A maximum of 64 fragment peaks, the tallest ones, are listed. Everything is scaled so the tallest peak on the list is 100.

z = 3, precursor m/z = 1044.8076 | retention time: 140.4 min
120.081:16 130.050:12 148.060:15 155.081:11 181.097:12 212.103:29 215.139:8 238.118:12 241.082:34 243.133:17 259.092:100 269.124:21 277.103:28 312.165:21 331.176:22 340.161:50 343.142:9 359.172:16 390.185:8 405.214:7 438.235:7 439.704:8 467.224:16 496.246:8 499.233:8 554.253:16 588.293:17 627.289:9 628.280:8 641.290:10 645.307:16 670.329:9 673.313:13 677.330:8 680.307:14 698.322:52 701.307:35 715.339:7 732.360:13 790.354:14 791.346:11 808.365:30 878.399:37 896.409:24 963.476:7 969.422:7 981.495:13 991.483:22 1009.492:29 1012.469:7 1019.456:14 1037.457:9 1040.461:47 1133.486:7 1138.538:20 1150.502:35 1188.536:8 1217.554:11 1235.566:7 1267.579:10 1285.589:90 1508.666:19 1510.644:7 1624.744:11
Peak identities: 148.060 (y1 +E), 277.103 (y2 +E), 390.185 (y3 +I), 588.293 (y5 +PT), 645.307 (y6 +G), 1188.536 (y13), 1285.589 (y14 +P), 1624.744 (y19), 405.214 (b3 +LYQ), 677.330 (b7), 808.365 (b8 +M), 1019.456 (b11 +PGG), 1150.502 (b12 +M), 1508.666 (b16), 130.050 (y1-H2O), 259.092 (y2-H2O), 1267.579 (y14-H2O), 790.354 (b8-H2O), 791.346 (b8-NH3), 212.103 (internal PGG), 269.124 (internal PGGG), 340.161 (internal PGGGA), 343.142 (internal GGMP), 359.172 (internal PGGF), 467.224 (internal PPSGGA), 120.081 (imm F)
Likeliest peptide: LYQSAGGMPGGMPGGFPGGGAPPSGGASSGPTIEE
Certainty: 0.90
Modifications: none | Monoisotopic mass: 3131.3964 Da | Intensity explained: 50% | From protein: Heat shock cognate 71 kDa protein (HSPA8, P11142) | Residues: 610-644 | Species: Homo sapiens

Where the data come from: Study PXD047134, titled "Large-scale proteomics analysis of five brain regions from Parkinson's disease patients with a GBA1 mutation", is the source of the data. Sample source (organism): Homo sapiens. Protease: trypsin. Instrument: Q Exactive HF; fragmentation: HCD.